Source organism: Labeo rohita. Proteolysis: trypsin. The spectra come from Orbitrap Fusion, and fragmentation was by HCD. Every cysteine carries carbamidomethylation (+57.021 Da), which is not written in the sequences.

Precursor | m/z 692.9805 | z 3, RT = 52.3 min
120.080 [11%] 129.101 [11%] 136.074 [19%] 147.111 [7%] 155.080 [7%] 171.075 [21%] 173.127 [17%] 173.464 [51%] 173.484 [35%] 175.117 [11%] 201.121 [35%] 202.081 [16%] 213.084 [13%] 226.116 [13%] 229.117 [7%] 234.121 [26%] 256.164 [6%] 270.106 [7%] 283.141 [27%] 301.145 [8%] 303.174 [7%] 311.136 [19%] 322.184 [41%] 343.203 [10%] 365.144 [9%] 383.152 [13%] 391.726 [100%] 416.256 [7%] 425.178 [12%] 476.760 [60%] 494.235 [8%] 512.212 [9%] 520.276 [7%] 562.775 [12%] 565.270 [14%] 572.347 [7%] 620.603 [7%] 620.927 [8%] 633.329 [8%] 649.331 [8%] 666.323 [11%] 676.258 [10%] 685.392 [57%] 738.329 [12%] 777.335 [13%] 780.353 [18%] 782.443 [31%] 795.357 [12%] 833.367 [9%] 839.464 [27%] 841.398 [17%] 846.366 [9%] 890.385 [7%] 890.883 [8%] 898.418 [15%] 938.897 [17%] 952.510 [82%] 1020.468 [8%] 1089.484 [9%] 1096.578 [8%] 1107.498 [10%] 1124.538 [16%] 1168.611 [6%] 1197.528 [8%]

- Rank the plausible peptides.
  {"ISPDLCGHGTCVNTAGDFR": "99%"}

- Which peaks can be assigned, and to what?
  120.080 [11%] [immonium F] 129.101 [11%] [?] 136.074 [19%] [?] 147.111 [7%] [?] 155.080 [7%] [?] 171.075 [21%] [?] 173.127 [17%] [a2] 173.464 [51%] [?] 173.484 [35%] [?] 175.117 [11%] [y1] 201.121 [35%] [b2] 202.081 [16%] [?] 213.084 [13%] [?] 226.116 [13%] [?] 229.117 [7%] [?] 234.121 [26%] [?] 256.164 [6%] [?] 270.106 [7%] [?] 283.141 [27%] [y5++] 301.145 [8%] [?] 303.174 [7%] [?] 311.136 [19%] [?] 322.184 [41%] [y2] 343.203 [10%] [?] 365.144 [9%] [?] 383.152 [13%] [?] 391.726 [100%] [?] 416.256 [7%] [?] 425.178 [12%] [?] 476.760 [60%] [?] 494.235 [8%] [y4] 512.212 [9%] [?] 520.276 [7%] [?] 562.775 [12%] [?] 565.270 [14%] [y5] 572.347 [7%] [?] 620.603 [7%] [?] 620.927 [8%] [?] 633.329 [8%] [?] 649.331 [8%] [?] 666.323 [11%] [y6] 676.258 [10%] [?] 685.392 [57%] [?] 738.329 [12%] [?] 777.335 [13%] [?] 780.353 [18%] [y7] 782.443 [31%] [?] 795.357 [12%] [?] 833.367 [9%] [?] 839.464 [27%] [?] 841.398 [17%] [?] 846.366 [9%] [?] 890.385 [7%] [y16++] 890.883 [8%] [y16++ 13C] 898.418 [15%] [?] 938.897 [17%] [y17++] 952.510 [82%] [?] 1020.468 [8%] [b10-H2O] 1089.484 [9%] [?] 1096.578 [8%] [?] 1107.498 [10%] [?] 1124.538 [16%] [?] 1168.611 [6%] [?] 1197.528 [8%] [y11]

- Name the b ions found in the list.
  b2.

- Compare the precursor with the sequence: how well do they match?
  The error is +2.1 ppm, given a calculated m/z of 692.9790.